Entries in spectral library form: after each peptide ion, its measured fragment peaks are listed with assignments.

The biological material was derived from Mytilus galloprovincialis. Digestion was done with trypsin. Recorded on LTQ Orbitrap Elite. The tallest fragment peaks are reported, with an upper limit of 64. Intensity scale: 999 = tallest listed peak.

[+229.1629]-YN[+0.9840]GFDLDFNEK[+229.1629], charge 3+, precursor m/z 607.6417
120.081 999 Imm-F
175.086 23
188.160 24
201.123 81 internal-DL-28
205.100 20
217.097 34
229.118 31 internal-DL
230.170 452 intact tag
235.108 99 internal-FD-28
251.247 299
253.241 225
253.254 340
255.248 316
255.261 205
257.255 214
259.262 191
259.274 132
261.268 183
262.119 22 internal-FN
263.102 33 internal-FD
313.243 23
330.269 21
331.254 20
365.238 112 a(1)
376.276 296 y(1)
393.233 164 b(1)
411.243 60
436.275 25
445.665 21
481.818 18
487.307 68 y(2)-18
505.318 260 y(2)
508.260 534 b(2)
515.300 31
537.286 21 a(3)
564.276 20
565.281 379 b(3)
602.334 126 y(3)-17
619.362 295 y(3)
630.328 56
684.354 115 a(4)
712.350 170 b(4)
749.401 52 y(4)-17
755.388 41
766.432 75 y(4)
827.377 764 b(5)
842.648 19
881.452 40 y(5)
886.935 19
940.460 27 b(6)
983.502 20
1055.486 237 b(7)
1206.672 18
1443.079 19
1536.565 19
1571.260 21
1605.694 21
1616.175 21
1665.838 22
1674.562 24
1698.747 23
1747.837 21
1759.148 25
1829.171 22
Reliability: near certain

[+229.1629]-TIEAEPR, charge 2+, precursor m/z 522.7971
102.054 39 Imm-E
112.087 32 Imm-R-17
115.086 27
116.071 32
136.076 36
140.082 25
145.097 25
157.108 14 y(1)-18
158.092 67 y(1)-17
173.092 30
173.150 22
175.119 305 y(1)
176.160 43
186.153 18
188.159 49
212.139 15
215.139 14
217.082 15
230.170 281 intact tag
243.134 26
251.248 315
253.254 285
254.162 17 y(2)-18
255.145 176 y(2)-17
255.248 327
257.255 310
257.267 316
259.262 999
259.274 223
268.166 14
271.177 33
272.171 391 y(2)
288.203 94
303.223 32 a(1)
311.218 24
331.218 97 b(1)
344.213 19
366.178 18
376.275 24
416.308 14 a(2)
444.302 83 b(2)
459.314 17
472.252 54 y(4)
473.329 18
504.276 80
545.350 32 a(3)
573.344 235 b(3)
601.292 23 y(5)
616.389 33 a(4)
619.304 17
644.382 128 b(4)
662.382 15
714.377 28 y(6)
745.429 45 a(5)
748.346 35
773.422 59 b(5)
815.427 30
842.433 19
868.455 16
869.438 41
886.463 264
965.193 15
1045.675 43
1060.561 32
Reliability: near certain

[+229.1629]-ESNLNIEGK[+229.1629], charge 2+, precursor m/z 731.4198
110.071 33
136.076 34
173.149 69
175.156 31
186.153 79
188.160 75
200.139 29
202.082 53
228.134 50
229.166 30
230.170 909 intact tag
248.181 29
251.247 953
253.242 830
253.254 971
255.248 999
255.261 732
257.255 786
259.262 737
259.274 685
261.268 692
315.166 19 internal-SNL
330.270 18
331.217 175 a(1)
351.311 37
359.212 235 b(1)
376.275 142 y(1)
418.249 55 a(2)
429.265 35
433.297 231 y(2)
446.244 130 b(2)
458.278 27
489.284 24
528.334 27
532.292 134 a(3)
542.274 19 b(3)-18
544.325 22 y(3)-18
560.287 315 b(3)
562.339 167 y(3)
572.320 23
603.488 22
645.377 169 a(4)
673.370 162 b(4)
675.423 77 y(4)
722.902 20 p-17^2
742.387 21
759.418 57 a(5)
770.386 23 b(5)-17
772.434 28 y(5)-17
787.414 384 b(5)
789.465 128 y(5)
872.496 52 a(6)
900.498 85 b(6)
902.540 35
1029.539 75 b(7)
1103.612 31
1104.565 23
1287.665 37
1290.667 26
1303.703 57
1304.704 115
1306.710 189
1308.706 42
1461.827 154 p
Reliability: near certain

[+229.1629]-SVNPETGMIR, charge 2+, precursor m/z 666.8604
104.052 43 Imm-M
112.086 37 Imm-R-17
136.075 38
156.113 36
158.092 83 y(1)-17
173.149 73
175.119 350 y(1)
186.153 95
199.108 40
212.103 45
217.137 48
227.102 83
230.170 980 intact tag
253.242 774
253.254 999
255.248 949
255.261 640
257.255 656
257.268 595
259.274 616
261.268 712
263.274 37
271.176 88 y(2)-17
273.212 39
287.191 69
288.202 30 y(2)
290.117 52 internal-TGM
310.139 59 internal-PET-18
317.202 269 b(1)
328.150 41 internal-PET
351.310 50
375.312 73
376.276 86
385.170 47 internal-PETG
388.276 115 a(2)
416.270 149 b(2)
440.212 51 internal-VNPE
463.309 65
464.268 43
476.264 76 y(4)
502.316 63 a(3)
516.211 42 internal-PETGM
519.275 32
530.313 470 b(3)
533.285 35
577.313 164 y(5)
577.406 136
692.379 44
728.411 36 a(5)
756.407 83 b(5)
786.378 52 y(7)-17
803.407 212 y(7)
900.419 54 y(8)-17
914.479 171 b(7)
917.452 113 y(8)
927.614 128
1016.522 95 y(9)
1017.512 32
1045.514 45 b(8)
1103.553 94
1157.553 55
1160.577 77
1174.587 256
1177.597 383
Reliability: near certain

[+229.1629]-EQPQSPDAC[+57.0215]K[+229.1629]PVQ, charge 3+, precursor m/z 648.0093
115.087 64
136.076 62
147.077 140 y(1)
169.134 169
175.119 163
185.092 101
188.160 50
197.128 104
212.104 113
213.087 95
226.120 49
230.171 999 intact tag
246.146 47 y(2)
253.242 271
253.255 293
255.248 563
255.261 473
259.262 437
259.275 520
261.269 608
284.126 70 internal-PDA
294.146 88
311.172 137
321.156 43
329.239 44
330.272 59
331.219 73 a(1)
343.198 73 y(3)
359.213 243 b(1)
376.241 74
376.276 139
444.266 67
459.277 102 a(2)
462.277 59
470.246 62 b(2)-17
487.272 735 b(2)
518.296 69
534.238 48
534.303 52
559.294 196
561.339 48
575.372 61
601.351 63
631.319 91
684.388 83 a(4)
700.455 45 y(4)
704.367 48
712.383 152 b(4)
736.424 121
773.416 61
799.413 86 b(5)
800.409 93 b(10)^2
851.442 49
931.523 51 y(6)
1046.548 45 y(7)
1124.396 44
1197.266 59
1393.603 44
1427.902 49
1492.911 46
1785.284 56
1850.930 46
1851.227 51
1919.565 61
Reliability: near certain